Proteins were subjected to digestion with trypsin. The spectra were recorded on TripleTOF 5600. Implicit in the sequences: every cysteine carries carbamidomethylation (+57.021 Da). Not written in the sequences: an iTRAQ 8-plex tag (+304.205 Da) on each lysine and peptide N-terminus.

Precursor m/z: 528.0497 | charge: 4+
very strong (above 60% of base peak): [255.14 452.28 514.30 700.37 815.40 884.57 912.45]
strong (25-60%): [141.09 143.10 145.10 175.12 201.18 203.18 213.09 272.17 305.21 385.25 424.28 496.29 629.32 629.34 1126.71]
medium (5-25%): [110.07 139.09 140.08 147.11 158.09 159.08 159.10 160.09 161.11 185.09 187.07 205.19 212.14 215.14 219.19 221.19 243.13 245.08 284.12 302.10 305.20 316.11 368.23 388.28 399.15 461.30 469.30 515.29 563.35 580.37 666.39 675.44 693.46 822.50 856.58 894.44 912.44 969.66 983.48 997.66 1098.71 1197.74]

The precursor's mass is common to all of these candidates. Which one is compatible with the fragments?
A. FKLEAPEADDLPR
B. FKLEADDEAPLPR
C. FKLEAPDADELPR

C: FKLEAPDADELPR.

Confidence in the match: 99%
Fragment assignments:
y1	175.12
y2	272.17
y3	385.25
y4	514.30
y5	629.32
y6	700.37
y7	815.40
y8	912.44
y9	983.48
b1	452.28
b2	884.57
b3	997.66
b4	1126.71
b5	1197.74
y1-NH3	158.09
y2-NH3	255.14
y3-NH3	368.23
y4-H2O	496.29
y8-H2O	894.44
a1	424.28
a2	856.58
a3	969.66
a4	1098.71
internal DA-CO	159.08
internal PD-CO	185.09
internal DA	187.07
internal PD	213.09
internal LE-CO	215.14
internal LE	243.13
internal DE	245.08
internal APD	284.12
internal DAD	302.10
internal ADE	316.11
internal PDAD	399.15
cleaved tag	305.21